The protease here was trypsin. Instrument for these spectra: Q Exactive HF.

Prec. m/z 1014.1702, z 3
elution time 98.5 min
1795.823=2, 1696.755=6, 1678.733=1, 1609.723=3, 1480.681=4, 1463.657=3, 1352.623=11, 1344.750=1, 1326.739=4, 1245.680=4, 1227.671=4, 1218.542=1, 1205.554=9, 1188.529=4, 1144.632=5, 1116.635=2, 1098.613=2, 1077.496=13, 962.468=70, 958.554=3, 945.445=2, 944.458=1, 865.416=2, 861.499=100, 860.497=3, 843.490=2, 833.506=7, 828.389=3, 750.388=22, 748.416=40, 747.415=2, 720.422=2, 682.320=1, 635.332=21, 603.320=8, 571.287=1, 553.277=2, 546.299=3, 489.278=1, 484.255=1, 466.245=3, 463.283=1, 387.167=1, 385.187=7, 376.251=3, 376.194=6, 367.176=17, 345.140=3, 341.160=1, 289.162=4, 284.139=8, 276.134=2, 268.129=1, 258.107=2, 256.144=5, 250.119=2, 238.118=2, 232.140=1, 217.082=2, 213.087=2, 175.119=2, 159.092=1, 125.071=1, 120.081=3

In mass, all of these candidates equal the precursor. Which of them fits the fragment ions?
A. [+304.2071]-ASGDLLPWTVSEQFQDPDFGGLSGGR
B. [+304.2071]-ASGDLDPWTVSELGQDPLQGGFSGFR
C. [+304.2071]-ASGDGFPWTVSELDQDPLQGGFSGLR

[+304.2071]-ASGDLLPWTVSEQFQDPDFGGLSGGR, labeled A. Matched b and y ions by option: 26 for A, 6 for B and 4 for C.

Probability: 99%
Fragment annotation:
175.119,y1
232.140,y2
289.162,y3
376.194,y4
489.278,y5
546.299,y6
603.320,y7
750.388,y8
865.416,y9
962.468,y10
1077.496,y11
1205.554,y12
1352.623,y13
1480.681,y14
1609.723,y15
1696.755,y16
1795.823,y17
376.251,b1
463.283,b2
635.332,b4
748.416,b5
861.499,b6
958.554,b7
1144.632,b8
1245.680,b9
1344.750,b10
944.458,y10-H2O
945.445,y10-NH3
1188.529,y12-NH3
1463.657,y14-NH3
1678.733,y16-H2O
843.490,b6-H2O
1227.671,b9-H2O
1326.739,b10-H2O
720.422,a5
833.506,a6
1116.635,a8
213.087,int DP
217.082,int SE
256.144,int PW-CO
258.107,int EQ
276.134,int QF
284.139,int PW
345.140,int SEQ
367.176,int PWT-H2O
385.187,int PWT
484.255,int PWTV
571.287,int PWTVS
120.081,imm F
159.092,imm W